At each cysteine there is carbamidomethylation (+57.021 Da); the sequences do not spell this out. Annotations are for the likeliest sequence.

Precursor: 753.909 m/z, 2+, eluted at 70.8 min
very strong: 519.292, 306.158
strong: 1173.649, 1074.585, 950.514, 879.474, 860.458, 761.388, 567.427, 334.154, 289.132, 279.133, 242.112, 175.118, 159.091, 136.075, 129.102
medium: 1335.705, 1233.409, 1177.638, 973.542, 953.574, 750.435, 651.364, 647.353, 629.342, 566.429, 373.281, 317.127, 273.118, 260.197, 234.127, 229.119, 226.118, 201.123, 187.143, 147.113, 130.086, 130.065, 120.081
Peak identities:
y(1)	147.11
y(4)	519.29
y(6)	761.39
y(8)	973.54
y(9)	1074.59
y(10)	1173.65
b(2)	334.15
b(5)	647.35
b(7)	860.46
y(1)-H2O	129.10
y(1)-NH3	130.09
b(5)-H2O	629.34
a(2)	306.16
internal VT	201.12
internal QP	226.12
imm(F)	120.08
imm(W)	159.09
Putative IDs:
  WFVTLVNQPQFK	0.99
Modified residues: none | Formula: C74H107N17O17 | Share of listed intensity explained: 51% | Bonds covered: 8 of 11 | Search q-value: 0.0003 | Protein: Elongation factor 1-gamma (LOC116295945, A0A6P8HTP2)

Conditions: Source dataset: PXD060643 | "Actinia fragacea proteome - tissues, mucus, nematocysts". Species sampled: Actinia fragacea. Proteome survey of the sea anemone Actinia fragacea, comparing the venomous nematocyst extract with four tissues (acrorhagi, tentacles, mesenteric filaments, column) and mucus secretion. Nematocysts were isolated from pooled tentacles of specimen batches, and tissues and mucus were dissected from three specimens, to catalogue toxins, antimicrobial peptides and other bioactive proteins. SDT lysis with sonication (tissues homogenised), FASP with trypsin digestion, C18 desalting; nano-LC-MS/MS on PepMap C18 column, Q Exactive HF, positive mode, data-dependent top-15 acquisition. Conditions of this sample: material: nematocysts; extract: SDT buffer protein extract, trypsin digest. Digested with trypsin. The instrument was Q Exactive HF.